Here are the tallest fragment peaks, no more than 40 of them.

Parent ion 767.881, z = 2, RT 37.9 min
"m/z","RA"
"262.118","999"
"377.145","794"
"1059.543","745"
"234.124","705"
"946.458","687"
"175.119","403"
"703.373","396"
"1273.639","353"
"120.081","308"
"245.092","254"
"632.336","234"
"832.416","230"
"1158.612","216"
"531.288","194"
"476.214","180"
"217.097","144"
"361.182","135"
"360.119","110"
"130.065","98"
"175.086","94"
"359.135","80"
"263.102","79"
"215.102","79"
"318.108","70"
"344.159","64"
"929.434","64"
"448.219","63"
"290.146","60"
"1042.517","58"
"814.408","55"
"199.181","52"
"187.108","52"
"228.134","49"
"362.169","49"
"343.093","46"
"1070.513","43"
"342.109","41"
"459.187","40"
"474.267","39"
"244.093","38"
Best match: NFDVLNEATGLADR (confidence 0.99)
Elemental formula: C65H103N19O24 | Monoisotopic mass: 1533.7423 Da | Explained intensity: 93% | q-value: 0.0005 | Protein: Alkyl hydroperoxide reductase C (Cthe_1965, A3DGV4) | Residues: 107-120 | Taxon: Acetivibrio thermocellus
Peak identities: 175.119 y1, 290.146 y2, 361.182 y3, 474.267 y4, 531.288 y5, 632.336 y6, 703.373 y7, 832.416 y8, 946.458 y9, 1059.543 y10, 1158.612 y11, 1273.639 y12, 262.118 b2, 377.145 b3, 476.214 b4, 344.159 y3-NH3, 814.408 y8-H2O, 929.434 y9-NH3, 1042.517 y10-NH3, 245.092 b2-NH3, 359.135 b3-H2O, 360.119 b3-NH3, 459.187 b4-NH3, 234.124 a2, 448.219 a4, 187.108 int DV-CO, 215.102 int DV, 228.134 int LN, 244.093 int NE, 263.102 int FD, 362.169 int FDV, 120.081 imm F

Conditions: Sample details: organism: SEM1b microbial consortium (Ruminiclostridium thermocellum, Coprothermobacter proteolyticus, Methanothermobacter thermautotrophicus and others); material: cells from culture; medium: spruce cellulose medium; time: 13 h. The protein sample was treated with trypsin for digestion. Recorded with HCD fragmentation (instrument: Q Exactive).